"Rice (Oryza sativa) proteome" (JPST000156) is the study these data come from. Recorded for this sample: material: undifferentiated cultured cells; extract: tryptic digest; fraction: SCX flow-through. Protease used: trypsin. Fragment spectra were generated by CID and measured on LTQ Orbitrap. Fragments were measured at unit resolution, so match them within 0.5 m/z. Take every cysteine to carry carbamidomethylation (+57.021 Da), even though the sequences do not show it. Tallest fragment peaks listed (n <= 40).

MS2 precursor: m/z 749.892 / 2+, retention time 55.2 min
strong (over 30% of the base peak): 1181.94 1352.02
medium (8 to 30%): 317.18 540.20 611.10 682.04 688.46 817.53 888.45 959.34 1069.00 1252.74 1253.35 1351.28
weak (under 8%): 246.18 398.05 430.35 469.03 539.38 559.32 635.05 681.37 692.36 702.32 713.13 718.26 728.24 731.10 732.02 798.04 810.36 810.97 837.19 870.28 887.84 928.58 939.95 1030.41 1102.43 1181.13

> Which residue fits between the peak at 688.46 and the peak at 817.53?
The difference is 129.07, which corresponds to glutamate (E), residue mass 129.04.

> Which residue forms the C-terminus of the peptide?
Lysine, written K.

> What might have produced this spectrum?
[Acetyl]-AAAAAAAAAEEEIAVK
Reliability: near certain

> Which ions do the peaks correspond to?
y2 246.18
y3 317.18
y4 430.35
y5 559.32
y6 688.46
y7 817.53
y8 888.45
y9 959.34
y10 1030.41
b5 398.05
b6 469.03
b7 540.20
b8 611.10
b9 682.04
b14 1253.35
y8-H2O 870.28

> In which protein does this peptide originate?
Os01g0866700 protein (Os01g0866700, A0A0P0VAW1), residues 2 to 17.